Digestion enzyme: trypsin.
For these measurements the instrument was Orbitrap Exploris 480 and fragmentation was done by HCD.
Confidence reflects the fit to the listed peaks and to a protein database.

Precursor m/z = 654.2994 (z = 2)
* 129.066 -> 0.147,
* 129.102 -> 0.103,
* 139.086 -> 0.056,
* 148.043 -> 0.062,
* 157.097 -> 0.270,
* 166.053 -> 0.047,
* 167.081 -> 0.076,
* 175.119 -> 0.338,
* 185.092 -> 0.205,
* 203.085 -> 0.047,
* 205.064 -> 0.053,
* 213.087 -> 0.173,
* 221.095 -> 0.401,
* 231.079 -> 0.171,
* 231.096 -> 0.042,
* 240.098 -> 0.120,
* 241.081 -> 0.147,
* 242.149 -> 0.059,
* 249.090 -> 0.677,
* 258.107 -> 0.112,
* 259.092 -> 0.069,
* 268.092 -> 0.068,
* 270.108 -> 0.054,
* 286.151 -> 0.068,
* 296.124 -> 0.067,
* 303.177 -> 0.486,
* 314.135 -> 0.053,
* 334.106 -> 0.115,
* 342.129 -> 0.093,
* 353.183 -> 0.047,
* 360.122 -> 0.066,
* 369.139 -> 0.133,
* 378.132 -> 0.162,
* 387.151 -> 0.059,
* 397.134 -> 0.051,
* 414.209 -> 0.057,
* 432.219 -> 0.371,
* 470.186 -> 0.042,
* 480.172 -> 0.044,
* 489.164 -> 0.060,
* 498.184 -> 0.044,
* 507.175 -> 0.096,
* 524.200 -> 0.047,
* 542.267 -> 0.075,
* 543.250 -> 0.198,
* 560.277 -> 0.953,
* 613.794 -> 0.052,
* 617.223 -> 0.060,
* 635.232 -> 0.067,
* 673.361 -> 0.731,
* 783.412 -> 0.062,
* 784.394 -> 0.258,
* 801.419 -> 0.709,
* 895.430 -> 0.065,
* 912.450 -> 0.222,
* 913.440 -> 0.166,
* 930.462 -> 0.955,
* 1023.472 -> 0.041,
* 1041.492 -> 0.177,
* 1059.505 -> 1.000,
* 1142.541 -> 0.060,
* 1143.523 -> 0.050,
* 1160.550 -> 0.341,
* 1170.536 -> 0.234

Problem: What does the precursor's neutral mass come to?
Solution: The expression (m/z − 1.00728) × 2 evaluates to 1306.584 Da.

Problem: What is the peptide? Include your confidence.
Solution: M(+15.99)TEEQIQEQR
Match confidence: 0.99

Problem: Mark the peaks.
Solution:
175.12  y(1)+
185.09  b(2)-CH4SO+
213.09  internal TE-H2O
221.10  a(2)+
231.08  b(2)-H2O+
231.10  internal TE
240.10  internal EQ-H2O
241.08  internal EE-H2O
242.15  internal QI
249.09  b(2)+
258.11  internal EQ
259.09  internal EE
286.15  y(2)-NH3+
303.18  y(2)+
314.14  b(3)-CH4SO+
360.12  b(3)-H2O+
369.14  internal EEQ-H2O
378.13  b(3)+
387.15  internal EEQ
414.21  y(3)-H2O+
432.22  y(3)+
489.16  b(4)-H2O+
507.18  b(4)+
542.27  y(4)-H2O+
543.25  y(4)-NH3+
560.28  y(4)+
617.22  b(5)-H2O+
635.23  b(5)+
673.36  y(5)+
783.41  y(6)-H2O+
784.39  y(6)-NH3+
801.42  y(6)+
912.45  y(7)-H2O+
913.44  y(7)-NH3+
930.46  y(7)+
1041.49  y(8)-H2O+
1059.51  y(8)+
1142.54  y(9)-H2O+
1143.52  y(9)-NH3+
1160.55  y(9)+

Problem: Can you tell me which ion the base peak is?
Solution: m/z 1059.505 is assigned as y(8)+, that is, the last 8 residues (EEQIQEQR), charge 1+.

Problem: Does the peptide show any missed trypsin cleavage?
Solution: No missed cleavages.

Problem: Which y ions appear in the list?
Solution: y1, y2, y3, y4, y5, y6, y7, y8 and y9.